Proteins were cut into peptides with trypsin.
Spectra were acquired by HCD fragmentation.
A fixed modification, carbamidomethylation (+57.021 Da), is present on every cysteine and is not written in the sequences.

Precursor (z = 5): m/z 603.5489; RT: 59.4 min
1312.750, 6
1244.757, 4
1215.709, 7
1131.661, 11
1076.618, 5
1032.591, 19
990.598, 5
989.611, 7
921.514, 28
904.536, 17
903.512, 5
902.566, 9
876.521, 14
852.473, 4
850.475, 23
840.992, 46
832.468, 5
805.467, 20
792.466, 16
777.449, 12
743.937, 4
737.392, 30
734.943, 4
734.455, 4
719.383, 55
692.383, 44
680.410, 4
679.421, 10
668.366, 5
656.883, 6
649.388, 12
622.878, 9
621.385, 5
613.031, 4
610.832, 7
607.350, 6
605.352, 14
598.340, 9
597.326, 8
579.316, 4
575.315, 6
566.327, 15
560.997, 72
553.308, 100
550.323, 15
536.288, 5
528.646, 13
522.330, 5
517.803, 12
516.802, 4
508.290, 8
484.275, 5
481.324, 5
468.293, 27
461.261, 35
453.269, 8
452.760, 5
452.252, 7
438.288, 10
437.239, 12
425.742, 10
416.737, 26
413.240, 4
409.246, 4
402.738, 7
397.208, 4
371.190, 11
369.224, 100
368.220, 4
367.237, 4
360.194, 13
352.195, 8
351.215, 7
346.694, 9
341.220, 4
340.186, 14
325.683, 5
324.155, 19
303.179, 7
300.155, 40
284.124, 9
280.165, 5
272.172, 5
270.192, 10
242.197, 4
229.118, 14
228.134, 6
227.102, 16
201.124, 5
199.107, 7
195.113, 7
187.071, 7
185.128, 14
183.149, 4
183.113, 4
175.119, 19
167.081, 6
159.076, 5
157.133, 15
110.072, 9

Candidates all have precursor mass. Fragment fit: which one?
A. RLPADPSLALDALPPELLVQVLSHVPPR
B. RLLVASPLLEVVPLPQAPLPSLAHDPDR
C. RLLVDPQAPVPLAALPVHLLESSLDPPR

RLPADPSLALDALPPELLVQVLSHVPPR, candidate A.

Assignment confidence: 99%
Fragment assignments:
* 553.308 = b(5)
* 369.224 = y(3)
* 560.997 = y(15) 3+
* 719.383 = b(7)-H2O
* 840.992 = y(15) 2+
* 692.383 = y(6)
* 300.155 = internal ALD
* 461.261 = b(9) 2+
* 737.392 = b(7)
* 921.514 = b(9)
* 468.293 = y(4)
* 416.737 = b(8)-H2O 2+
* 850.475 = b(8)
* 805.467 = y(7)
* 175.119 = y(1)
* 1032.591 = y(9)
* 324.155 = internal PPE
* 904.536 = y(8)
* 792.466 = y(14) 2+
* 227.102 = internal PE
* 550.323 = internal PPELL
* 157.133 = internal LA-CO
* 605.352 = y(5)
* 229.118 = internal LD
* 340.186 = internal PEL
* 185.128 = internal LA
* 528.646 = y(14) 3+
* 360.194 = b(7)-H2O 2+
* 649.388 = internal PPELLV
* 517.803 = b(10) 2+
* 437.239 = internal LPPE
* 1131.661 = y(10)
* 371.190 = internal ALDA
* 679.421 = y(12) 2+
* 425.742 = b(8) 2+
* 270.192 = b(2)
* 284.124 = internal PAD
* 346.694 = y(6) 2+
* 110.072 = imm. H
* 622.878 = y(11) 2+
* 453.269 = internal PELL
* 508.290 = y(9)-NH3 2+
* 352.195 = y(3)-NH3
* 597.326 = internal PSLALD
* 610.832 = b(12) 2+
* 351.215 = y(3)-H2O
* 195.113 = internal PP
* 452.252 = b(9)-H2O 2+
* 303.179 = y(5) 2+
* 199.107 = internal PE-CO
* 187.071 = internal AD
* 228.134 = internal VQ
* 575.315 = b(11) 2+
* 201.124 = internal SL
* 903.512 = b(9)-H2O
* 325.683 = b(6) 2+
* 272.172 = y(2)
* 832.468 = b(8)-H2O
* 159.076 = internal AD-CO
* 536.288 = b(5)-NH3
* 516.802 = y(9) 2+
* 413.240 = internal LALD
* 743.937 = y(13) 2+
* 397.208 = internal LPAD
* 1244.757 = y(11)
* 242.197 = a(2)
* 341.220 = internal LVQ
* 183.113 = internal SL-H2O